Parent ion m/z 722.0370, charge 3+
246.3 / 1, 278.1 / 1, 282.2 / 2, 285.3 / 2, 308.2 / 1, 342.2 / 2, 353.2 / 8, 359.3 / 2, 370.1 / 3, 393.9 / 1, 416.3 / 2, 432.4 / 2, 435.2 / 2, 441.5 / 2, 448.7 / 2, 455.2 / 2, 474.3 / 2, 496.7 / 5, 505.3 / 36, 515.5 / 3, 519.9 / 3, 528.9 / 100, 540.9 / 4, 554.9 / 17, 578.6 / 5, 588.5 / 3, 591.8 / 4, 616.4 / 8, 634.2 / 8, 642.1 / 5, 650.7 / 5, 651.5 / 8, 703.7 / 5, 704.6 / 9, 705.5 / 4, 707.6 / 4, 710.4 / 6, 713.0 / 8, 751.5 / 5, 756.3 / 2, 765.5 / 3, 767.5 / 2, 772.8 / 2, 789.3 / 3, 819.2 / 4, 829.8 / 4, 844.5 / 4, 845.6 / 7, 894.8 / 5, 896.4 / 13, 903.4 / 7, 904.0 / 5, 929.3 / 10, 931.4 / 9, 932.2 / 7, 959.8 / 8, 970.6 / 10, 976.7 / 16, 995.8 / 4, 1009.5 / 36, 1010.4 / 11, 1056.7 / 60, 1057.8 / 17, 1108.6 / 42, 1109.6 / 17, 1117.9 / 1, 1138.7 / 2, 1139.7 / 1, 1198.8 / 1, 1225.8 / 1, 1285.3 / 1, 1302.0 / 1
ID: [Carbamidomethyl]-SYMDRGELVPDEVTVGIVK
Confidence: moderate
Measured neutral mass: 2163.089 Da
Peaks accounted for: 528.9 is y10^2; 1056.7 is y10; 1108.6 is b9; 505.3 is b8^2; 1009.5 is b8; 554.9 is b9^2; 1057.8 is y10 M+1; 1109.6 is b9 M+1; 896.4 is b7; 1010.4 is b8 M+1; 929.3 is y17^2; 616.4 is y6; 959.8 is y9; 710.4 is b5; 578.6 is y11^2; 844.5 is y8; 519.9 is y10-18^2; 515.5 is y5; 416.3 is y4; 767.5 is b6; 1138.7 is y11-17; 359.3 is y3; 308.2 is b2; 1139.7 is y11-17 M+1

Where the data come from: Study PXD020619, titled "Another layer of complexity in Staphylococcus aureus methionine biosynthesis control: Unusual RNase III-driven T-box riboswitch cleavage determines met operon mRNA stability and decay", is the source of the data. Taxonomy: Staphylococcus aureus subsp. aureus str. Newman. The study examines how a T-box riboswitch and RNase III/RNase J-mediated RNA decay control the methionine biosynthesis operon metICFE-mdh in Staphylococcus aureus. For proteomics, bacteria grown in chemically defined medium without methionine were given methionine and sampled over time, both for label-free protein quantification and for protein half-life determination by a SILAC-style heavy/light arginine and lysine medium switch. Recorded for this sample: strain: Newman; material: cells; medium: chemically defined medium without methionine; treatment: methionine addition after methionine deprivation; dose: 10 mM methionine. The protease here was trypsin. Fragments were measured at unit resolution, so match them within 0.5 m/z.